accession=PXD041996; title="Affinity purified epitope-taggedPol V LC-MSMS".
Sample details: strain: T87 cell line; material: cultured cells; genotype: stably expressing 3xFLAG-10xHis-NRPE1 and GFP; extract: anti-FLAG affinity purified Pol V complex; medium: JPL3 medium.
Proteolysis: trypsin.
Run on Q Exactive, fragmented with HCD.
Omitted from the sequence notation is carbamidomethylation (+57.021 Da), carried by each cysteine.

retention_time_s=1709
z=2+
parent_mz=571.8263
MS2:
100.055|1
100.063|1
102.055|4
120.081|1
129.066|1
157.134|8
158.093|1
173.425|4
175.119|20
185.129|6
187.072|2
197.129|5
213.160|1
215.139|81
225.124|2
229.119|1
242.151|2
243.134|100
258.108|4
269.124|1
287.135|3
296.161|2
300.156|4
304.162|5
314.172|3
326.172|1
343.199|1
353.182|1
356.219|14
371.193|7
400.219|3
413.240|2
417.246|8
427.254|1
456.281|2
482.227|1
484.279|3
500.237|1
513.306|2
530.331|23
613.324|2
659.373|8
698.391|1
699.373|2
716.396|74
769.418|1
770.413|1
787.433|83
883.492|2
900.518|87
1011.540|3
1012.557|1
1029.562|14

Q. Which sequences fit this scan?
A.
1. IELAGELLER 99%

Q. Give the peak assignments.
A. 102.055 -> imm(E), 129.066 -> int AG, 157.134 -> int LA-CO, 158.093 -> y1-NH3, 175.119 -> y1, 185.129 -> int LA, 187.072 -> int GE, 215.139 -> a2, 225.124 -> b2-H2O, 242.151 -> int LAG, 243.134 -> b2, 258.108 -> int AGE, 287.135 -> y2-NH3, 296.161 -> int ELA-H2O, 300.156 -> int GEL, 304.162 -> y2, 314.172 -> int ELA, 356.219 -> b3, 371.193 -> int ELAG, 400.219 -> y3-NH3, 413.240 -> int GELL, 417.246 -> y3, 427.254 -> b4, 456.281 -> a5, 484.279 -> b5, 513.306 -> y4-NH3, 530.331 -> y4, 613.324 -> b6, 659.373 -> y5, 698.391 -> y6-H2O, 699.373 -> y6-NH3, 716.396 -> y6, 769.418 -> y7-H2O, 770.413 -> y7-NH3, 787.433 -> y7, 883.492 -> y8-NH3, 900.518 -> y8, 1011.540 -> y9-H2O, 1029.562 -> y9

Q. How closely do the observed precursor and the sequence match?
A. Since the calculated m/z is 571.8244, the error works out to +3.3 ppm.

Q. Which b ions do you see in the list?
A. b2, b3, b4, b5 and b6.

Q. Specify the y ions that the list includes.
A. y1, y2, y3, y4, y5, y6, y7, y8 and y9.